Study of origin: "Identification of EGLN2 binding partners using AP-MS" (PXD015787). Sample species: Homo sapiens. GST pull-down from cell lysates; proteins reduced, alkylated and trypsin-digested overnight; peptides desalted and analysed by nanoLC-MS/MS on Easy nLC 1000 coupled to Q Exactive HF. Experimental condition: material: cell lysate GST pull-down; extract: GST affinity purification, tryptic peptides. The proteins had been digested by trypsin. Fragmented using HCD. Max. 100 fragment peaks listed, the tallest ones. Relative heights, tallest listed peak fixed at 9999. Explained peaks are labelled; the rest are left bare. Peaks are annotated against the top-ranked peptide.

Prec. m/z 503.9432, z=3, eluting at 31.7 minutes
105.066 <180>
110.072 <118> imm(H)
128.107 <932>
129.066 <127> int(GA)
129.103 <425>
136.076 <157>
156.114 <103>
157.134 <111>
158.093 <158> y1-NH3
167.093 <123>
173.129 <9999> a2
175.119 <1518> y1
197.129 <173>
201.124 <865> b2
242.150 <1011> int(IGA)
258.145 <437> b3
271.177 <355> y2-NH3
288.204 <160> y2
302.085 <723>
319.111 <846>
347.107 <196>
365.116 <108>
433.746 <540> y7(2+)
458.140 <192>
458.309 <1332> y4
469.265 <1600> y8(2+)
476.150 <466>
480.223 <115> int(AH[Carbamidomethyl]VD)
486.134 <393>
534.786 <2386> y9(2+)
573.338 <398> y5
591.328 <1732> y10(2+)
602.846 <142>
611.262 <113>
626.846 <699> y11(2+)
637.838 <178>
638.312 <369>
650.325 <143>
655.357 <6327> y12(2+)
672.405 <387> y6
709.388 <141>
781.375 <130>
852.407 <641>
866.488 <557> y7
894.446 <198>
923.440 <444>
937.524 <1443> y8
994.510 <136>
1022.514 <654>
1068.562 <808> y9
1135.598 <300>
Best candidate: SIGALMAH[Carbamidomethyl]VDAVIR - 90%
Formula: C65H112N20O19S
Monoisotopic mass: 1508.8133 Da
Cleavages seen: 11 of 13
Taxon: Homo sapiens
Observed mass: 1508.808 Da
Order not fixed by the main ion series: S1-I2, A11-V12